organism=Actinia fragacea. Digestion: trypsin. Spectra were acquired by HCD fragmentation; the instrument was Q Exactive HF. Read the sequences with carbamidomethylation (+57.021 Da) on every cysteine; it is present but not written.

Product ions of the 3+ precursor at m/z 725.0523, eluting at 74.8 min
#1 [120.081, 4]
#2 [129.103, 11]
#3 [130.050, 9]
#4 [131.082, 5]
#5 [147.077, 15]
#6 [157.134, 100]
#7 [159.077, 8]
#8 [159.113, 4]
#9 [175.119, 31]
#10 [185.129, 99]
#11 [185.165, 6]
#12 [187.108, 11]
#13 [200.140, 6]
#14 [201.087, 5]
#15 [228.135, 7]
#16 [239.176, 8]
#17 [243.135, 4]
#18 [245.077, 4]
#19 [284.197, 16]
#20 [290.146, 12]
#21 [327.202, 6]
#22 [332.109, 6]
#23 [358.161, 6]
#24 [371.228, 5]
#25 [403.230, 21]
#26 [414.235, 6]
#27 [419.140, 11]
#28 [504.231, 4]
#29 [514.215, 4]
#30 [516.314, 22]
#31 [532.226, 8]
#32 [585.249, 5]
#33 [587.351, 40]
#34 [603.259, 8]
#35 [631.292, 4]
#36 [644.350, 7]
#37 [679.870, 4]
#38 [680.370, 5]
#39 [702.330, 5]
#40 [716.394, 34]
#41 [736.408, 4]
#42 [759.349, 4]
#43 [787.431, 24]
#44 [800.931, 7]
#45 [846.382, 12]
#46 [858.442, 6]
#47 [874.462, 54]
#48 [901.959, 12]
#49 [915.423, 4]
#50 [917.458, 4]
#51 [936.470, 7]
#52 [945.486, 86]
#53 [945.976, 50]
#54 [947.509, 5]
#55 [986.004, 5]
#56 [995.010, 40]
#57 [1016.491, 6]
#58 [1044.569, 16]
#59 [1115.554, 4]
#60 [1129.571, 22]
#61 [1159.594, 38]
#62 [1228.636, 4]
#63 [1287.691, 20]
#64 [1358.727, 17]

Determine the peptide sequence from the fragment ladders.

Precursor neutral mass is 2172.135 Da (m/z 725.0523, charge state 3+).

y series, read from the C-terminus, starting from water plus a proton (19.018):
y1 175.119: +156.101 = R
y2 290.146: +115.027 = D
y3 403.230: +113.084 = L/I
y4 516.314: +113.084 = L/I
y5 587.351: +71.037 = A
y6 716.394: +129.043 = E
y7 787.431: +71.037 = A
y8 874.462: +87.031 = S
y10 1044.569: +170.107 = tentatively A + V, or G + L/I, order unknown
y11 1159.594: +115.025 = D
y12 1287.691: +128.097 = K
y13 1358.727: +71.036 = A
The last y ion falls 814.42 short of MH+, which corresponds to a gap, not read here

The b ladder begins at 1.007 (a proton) and is read from the N-terminus:
b2 185.129: +184.122 = tentatively A + L/I, order unknown
b3 284.197: +99.068 = V
b4 371.228: +87.031 = S
b ion 702.330: +331.102 = a gap, not read here
b ion 1129.571: +427.241 = a gap, not read here
b ion 1228.636: +99.065 = V

Given the precursor mass, the b ion at 702.330 and the y ion at 1358.727 break bonds that are 113.09 apart: L/I
Given the precursor mass, the b ion at 1228.636 and the y ion at 874.462 break bonds that are 71.05 apart: A

Together the steps give {184.122}VS{331.102}LAKDVASAEALLDR, with each open stretch written as its mass. L is written for L/I.

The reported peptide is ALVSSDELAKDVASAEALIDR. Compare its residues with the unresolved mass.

184.122: AL, 184.121 by calculation
331.102: SDE, 331.102 by calculation
Whole peptide: calculated 2172.127 Da, measured 2172.135.

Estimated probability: 99%
Ion assignments: 157.134 (a2) | 185.129 (b2) | 874.462 (y8) | 995.010 (y19^2) | 587.351 (y5) | 1159.594 (y11) | 716.394 (y6) | 175.119 (y1) | 787.431 (y7) | 516.314 (y4) | 1129.571 (b11) | 403.230 (y3) | 1287.691 (y12) | 1358.727 (y13) | 1044.569 (y10) | 284.197 (b3) | 901.959 (y17^2) | 290.146 (y2) | 187.108 (internal VS) | 419.140 (internal SSDE) | 159.077 (internal AS) | 800.931 (y15^2) | 936.470 (y18-H2O^2) | 644.350 (y12^2) | 332.109 (internal SDE) | 414.235 (internal AKDV) | 858.442 (y16^2) | 200.140 (internal AK) | 358.161 (internal DEL) | 702.330 (b7) | 371.228 (b4) | 986.004 (y19-H2O^2) | 131.082 (internal AS-CO) | 201.087 (internal AE) | 680.370 (y13^2 13C) | 159.113 (internal VS-CO) | 736.408 (y14^2) | 679.870 (y13^2) | 245.077 (internal DE) | 243.135 (internal EL) | 1228.636 (b12)